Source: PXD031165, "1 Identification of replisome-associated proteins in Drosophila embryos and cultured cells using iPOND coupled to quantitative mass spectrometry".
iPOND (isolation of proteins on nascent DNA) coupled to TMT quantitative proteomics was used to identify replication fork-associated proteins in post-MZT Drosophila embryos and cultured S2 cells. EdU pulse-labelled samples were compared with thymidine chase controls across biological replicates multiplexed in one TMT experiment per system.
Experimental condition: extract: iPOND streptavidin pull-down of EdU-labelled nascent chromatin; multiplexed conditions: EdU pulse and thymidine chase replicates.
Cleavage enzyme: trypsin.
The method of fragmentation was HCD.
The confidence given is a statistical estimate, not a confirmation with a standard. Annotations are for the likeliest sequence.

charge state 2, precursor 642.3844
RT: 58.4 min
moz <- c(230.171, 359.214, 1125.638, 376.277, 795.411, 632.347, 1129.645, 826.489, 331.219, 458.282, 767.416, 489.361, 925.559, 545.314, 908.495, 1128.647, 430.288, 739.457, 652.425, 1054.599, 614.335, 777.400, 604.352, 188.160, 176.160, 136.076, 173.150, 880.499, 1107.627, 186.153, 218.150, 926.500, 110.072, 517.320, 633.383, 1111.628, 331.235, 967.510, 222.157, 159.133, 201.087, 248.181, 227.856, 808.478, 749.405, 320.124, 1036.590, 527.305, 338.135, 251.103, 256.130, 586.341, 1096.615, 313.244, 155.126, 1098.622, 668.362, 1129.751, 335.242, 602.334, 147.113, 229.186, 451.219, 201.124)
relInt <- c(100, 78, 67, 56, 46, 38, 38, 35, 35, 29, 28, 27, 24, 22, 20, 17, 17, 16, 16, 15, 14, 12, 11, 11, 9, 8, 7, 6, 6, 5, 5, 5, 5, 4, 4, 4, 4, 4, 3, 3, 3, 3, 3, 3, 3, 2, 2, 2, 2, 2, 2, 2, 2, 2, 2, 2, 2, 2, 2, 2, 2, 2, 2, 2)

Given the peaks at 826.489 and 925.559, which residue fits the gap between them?
The spacing of 99.070 matches valine (V), whose residue mass is 99.068.

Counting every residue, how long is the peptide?
7 residues in total.

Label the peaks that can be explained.
136.076 → immonium Y
230.171 → intact tag
251.103 → SY internal
320.124 → SSY-H2O internal
331.219 → a1
338.135 → SSY internal
359.214 → b1
376.277 → y1
430.288 → a2
451.219 → SSYI internal
458.282 → b2
489.361 → y2
517.320 → a3
527.305 → b3-H2O
545.314 → b3
604.352 → a4
614.335 → b4-H2O
632.347 → b4
633.383 → parent-H2O²⁺
652.425 → y3
739.457 → y4
767.416 → a5
777.400 → b5-H2O
795.411 → b5
808.478 → y5-H2O
826.489 → y5
880.499 → a6
908.495 → b6
925.559 → y6

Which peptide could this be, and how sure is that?
[+229.1629]-EVSSYIK[+229.1629] - 0.99

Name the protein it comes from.
Elongation factor 1-alpha 1 (eEF1alpha1, P08736), residues 173 to 179; it is shared, with other genes numbering 1.

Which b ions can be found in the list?
b1, b2, b3, b4, b5 and b6.